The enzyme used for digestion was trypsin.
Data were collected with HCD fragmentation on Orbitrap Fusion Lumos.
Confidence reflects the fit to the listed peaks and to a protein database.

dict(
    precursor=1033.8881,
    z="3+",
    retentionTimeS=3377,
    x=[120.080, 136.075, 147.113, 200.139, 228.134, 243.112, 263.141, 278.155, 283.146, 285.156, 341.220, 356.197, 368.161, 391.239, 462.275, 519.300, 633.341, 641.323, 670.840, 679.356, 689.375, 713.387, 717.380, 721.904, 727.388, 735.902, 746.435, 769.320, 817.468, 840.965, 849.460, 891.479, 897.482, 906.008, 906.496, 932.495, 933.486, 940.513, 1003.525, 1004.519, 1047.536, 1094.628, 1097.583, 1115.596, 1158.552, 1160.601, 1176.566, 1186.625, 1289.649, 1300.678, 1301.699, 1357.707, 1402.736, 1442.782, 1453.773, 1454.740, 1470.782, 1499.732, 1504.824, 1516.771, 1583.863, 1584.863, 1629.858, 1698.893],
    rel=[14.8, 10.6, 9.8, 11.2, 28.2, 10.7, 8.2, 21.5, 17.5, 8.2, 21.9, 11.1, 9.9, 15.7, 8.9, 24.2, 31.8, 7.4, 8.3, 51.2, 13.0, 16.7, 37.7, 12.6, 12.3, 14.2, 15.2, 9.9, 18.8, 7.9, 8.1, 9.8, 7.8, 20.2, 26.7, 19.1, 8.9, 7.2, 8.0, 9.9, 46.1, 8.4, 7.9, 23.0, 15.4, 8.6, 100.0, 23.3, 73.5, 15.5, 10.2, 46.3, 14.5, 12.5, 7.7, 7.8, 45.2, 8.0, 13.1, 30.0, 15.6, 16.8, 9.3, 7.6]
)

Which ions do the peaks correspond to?
147.113 = y1 | 278.155 = y2 | 391.239 = y3 | 462.275 = y4 | 519.300 = y5 | 633.341 = y6 | 746.435 = y7 | 817.468 = y8 | 932.495 = y9 | 1047.536 = y10 | 1176.566 = y11 | 1289.649 = y12 | 1402.736 = y13 | 1516.771 = y14 | 1629.858 = y15 | 368.161 = b3 | 717.380 = b6 | 1115.596 = b10 | 1186.625 = b11 | 1300.678 = b12 | 1357.707 = b13 | 679.356 = b13^2+ | 1470.782 = b14 | 735.902 = b14^2+ | 1583.863 = b15 | 849.460 = b16^2+ | 906.008 = b17^2+ | 1158.552 = y11-H2O | 1499.732 = y14-NH3 | 891.479 = y17-H2O^2+ | 1097.583 = b10-H2O | 670.840 = b13-NH3^2+ | 1453.773 = b14-NH3 | 727.388 = b14-NH3^2+ | 897.482 = b17-NH3^2+ | 283.146 = a2 | 1442.782 = a14 | 200.139 = internal IN-CO | 228.134 = internal IN | 243.112 = internal ANG | 285.156 = internal NGL | 341.220 = internal LIN | 356.197 = internal IANG | 120.080 = imm F | 136.075 = imm Y | 1584.863 = b15 M+1

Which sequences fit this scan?
FYGVLHPSTIANGLINLIEDDALNGAIMK [0.90]